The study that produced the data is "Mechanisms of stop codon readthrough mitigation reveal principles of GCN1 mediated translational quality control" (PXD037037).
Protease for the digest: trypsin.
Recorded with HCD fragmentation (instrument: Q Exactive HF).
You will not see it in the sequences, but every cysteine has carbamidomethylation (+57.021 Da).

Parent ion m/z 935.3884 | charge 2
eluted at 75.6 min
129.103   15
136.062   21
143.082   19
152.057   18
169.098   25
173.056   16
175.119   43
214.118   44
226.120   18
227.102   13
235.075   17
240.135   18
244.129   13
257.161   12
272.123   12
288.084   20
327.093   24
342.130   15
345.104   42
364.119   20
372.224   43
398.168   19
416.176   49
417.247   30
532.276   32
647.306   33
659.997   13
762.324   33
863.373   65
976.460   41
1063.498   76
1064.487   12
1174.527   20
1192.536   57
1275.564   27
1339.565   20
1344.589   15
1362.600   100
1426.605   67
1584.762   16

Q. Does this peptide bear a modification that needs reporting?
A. Yes, list oxidation on M7.

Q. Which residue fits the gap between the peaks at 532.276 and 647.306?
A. Gap: 115.030 | Match: aspartate (D) | Residue mass: 115.027

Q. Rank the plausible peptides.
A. GDDGVSM(+15.99)ESLTDDDIER
How sure: 99%
Competing matches: -

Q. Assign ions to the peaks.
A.
175.119 y1
417.247 y3
532.276 y4
647.306 y5
762.324 y6
863.373 y7
976.460 y8
1063.498 y9
1192.536 y10
1339.565 y11
1426.605 y12
173.056 b2
288.084 b3
345.104 b4
1174.527 y10-H2O
1362.600 y12-CH4SO
327.093 b4-H2O
226.120 int(GVS-H2O)
235.075 int(SM(+15.99))
244.129 int(GVS)
272.123 int(DGV)
364.119 int(SM(+15.99)E)

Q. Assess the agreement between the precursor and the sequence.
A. Against the calculated m/z of 935.3864, the error is +2.2 ppm.

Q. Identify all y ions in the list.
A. y1, y3, y4, y5, y6, y7, y8, y9, y10, y11 and y12.